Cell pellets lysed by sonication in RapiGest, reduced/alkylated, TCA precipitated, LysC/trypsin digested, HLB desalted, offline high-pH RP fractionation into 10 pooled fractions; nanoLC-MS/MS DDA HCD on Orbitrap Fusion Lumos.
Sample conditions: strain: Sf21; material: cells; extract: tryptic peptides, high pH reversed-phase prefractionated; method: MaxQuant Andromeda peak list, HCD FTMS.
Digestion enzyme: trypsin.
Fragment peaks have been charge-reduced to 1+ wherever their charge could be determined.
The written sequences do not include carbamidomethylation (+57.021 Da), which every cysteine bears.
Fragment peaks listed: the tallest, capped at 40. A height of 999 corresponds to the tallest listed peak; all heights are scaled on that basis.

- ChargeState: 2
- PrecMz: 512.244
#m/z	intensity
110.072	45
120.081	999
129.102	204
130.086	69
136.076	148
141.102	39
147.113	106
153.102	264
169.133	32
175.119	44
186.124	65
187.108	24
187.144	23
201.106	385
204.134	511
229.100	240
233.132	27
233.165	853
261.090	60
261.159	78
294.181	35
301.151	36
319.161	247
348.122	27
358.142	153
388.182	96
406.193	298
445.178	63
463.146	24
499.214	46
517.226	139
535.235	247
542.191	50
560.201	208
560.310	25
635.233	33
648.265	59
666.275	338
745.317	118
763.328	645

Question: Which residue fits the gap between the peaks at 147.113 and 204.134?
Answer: The gap comes to 57.021. The residue that fits is glycine (G), residue mass 57.021.

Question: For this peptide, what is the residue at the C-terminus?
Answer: That is lysine (K).

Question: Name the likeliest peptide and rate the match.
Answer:
* FIPMESN(deam)GK [99%]

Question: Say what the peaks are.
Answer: imm F = 120.081, y1-H2O = 129.102, y1-NH3 = 130.086, y1 = 147.113, y2-H2O = 186.124, y2-NH3 = 187.108, int(PM-CO) = 201.106, y2 = 204.134, int(PM) = 229.100, a2 = 233.165, int(ME) = 261.090, b2 = 261.159, y3-H2O = 301.151, y3 = 319.161, int(MES) = 348.122, int(PME) = 358.142, y4-H2O = 388.182, y4 = 406.193, int(PMES) = 445.178, int(MESN(deam)) = 463.146, y5-H2O = 517.226, y5 = 535.235, int(PMESN(deam)) = 560.201, y6-H2O = 648.265, y6 = 666.275, y7-H2O = 745.317, y7 = 763.328

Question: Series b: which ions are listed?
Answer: b2.

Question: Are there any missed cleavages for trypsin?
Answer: None.

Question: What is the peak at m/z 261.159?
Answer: Identity of m/z 261.159: b2 - the first 2 residues (FI), charge 1+.

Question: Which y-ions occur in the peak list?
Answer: y1, y2, y3, y4, y5, y6 and y7.